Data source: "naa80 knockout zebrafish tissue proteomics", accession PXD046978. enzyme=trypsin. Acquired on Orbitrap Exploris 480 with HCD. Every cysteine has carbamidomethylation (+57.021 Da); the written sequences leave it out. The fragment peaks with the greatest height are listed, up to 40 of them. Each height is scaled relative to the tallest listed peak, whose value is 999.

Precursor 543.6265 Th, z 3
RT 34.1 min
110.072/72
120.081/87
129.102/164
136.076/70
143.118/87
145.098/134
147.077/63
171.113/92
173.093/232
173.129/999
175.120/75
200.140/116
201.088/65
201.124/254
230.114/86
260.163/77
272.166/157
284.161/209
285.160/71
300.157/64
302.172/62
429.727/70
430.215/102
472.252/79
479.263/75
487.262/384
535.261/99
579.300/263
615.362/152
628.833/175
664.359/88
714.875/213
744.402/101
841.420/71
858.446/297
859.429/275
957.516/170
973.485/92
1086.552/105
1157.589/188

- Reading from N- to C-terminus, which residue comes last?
  Arginine, R.

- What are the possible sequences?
  #1 SITAVAEVNEKPNTR | 0.99

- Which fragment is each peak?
  a2 (173.129), y4 (487.262), y7 (858.446), y10(2+) (579.300), b2 (201.124), int. TA (173.093), y13(2+) (714.875), b3-H2O (284.161), y10 (1157.589), y11(2+) (628.833), y8 (957.516), y5 (615.362), int. TA-CO (145.098), y9 (1086.552), y6 (744.402), y9-NH3(2+) (535.261), int. AV (171.113), y12(2+) (664.359), int. AV-CO (143.118), y8(2+) (479.263), y1 (175.120), y7-NH3 (841.420), y7(2+) (429.727), int. AE (201.088), int. VAE (300.157), b3 (302.172)

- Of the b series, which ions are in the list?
  b2 and b3.

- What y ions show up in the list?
  y1, y4, y5, y6, y7, y8, y9, y10, y11, y12 and y13.